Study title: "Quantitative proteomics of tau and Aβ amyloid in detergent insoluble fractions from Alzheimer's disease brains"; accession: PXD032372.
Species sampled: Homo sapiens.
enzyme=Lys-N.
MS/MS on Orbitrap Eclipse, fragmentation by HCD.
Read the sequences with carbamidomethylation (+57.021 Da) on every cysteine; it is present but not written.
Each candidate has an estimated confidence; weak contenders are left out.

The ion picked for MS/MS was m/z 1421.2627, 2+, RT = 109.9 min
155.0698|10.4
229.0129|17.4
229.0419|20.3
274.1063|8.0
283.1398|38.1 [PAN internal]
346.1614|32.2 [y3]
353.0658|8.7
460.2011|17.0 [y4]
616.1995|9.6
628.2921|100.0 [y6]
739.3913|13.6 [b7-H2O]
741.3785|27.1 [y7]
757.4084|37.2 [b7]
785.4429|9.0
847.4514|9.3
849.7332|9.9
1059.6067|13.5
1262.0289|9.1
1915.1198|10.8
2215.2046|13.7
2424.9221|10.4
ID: KEAEISVPYLTSITALVVWLPANPTE (low, 60%)
Measured neutral mass: 2840.511 Da